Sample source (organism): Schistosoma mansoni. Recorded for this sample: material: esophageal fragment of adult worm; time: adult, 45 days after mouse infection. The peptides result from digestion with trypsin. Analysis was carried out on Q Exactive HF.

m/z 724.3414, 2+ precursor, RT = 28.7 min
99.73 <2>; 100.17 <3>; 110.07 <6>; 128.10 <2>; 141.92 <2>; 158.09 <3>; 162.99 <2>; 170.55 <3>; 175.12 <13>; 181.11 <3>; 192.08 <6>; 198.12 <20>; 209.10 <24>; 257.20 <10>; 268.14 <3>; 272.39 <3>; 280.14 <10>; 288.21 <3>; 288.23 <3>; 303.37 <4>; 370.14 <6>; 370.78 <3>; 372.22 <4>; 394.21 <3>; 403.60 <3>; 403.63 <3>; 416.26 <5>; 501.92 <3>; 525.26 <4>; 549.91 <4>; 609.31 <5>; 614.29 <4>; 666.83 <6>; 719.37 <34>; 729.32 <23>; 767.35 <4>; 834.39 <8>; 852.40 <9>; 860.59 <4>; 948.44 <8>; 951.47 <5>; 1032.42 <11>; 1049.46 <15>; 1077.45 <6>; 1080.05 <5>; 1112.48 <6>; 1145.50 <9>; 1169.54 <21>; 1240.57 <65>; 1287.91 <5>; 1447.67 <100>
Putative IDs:
#1 DDRLNDSSELQR, very high
Modifications: none; Molecular formula: C56H94N20O25; Calculated monoisotopic mass: 1446.6699 Da; Precursor mass error: -1.1 ppm; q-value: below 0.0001; Protein: Spectrin beta chain (A0A3Q0KNV9); Residues: 1060-1071; Observed mass: 1446.668 Da; Order not fixed by the main ion series: R3-L4, S7-E9
Peak identities:
158.09  y1-NH3
175.12  y1
370.14  b3-NH3
416.26  y3
609.31  y10^2
614.29  b5
666.83  y11^2
719.37  y6
729.32  b6
834.39  y7
948.44  y8
1032.42  b9
1145.50  b10
1447.67  precursor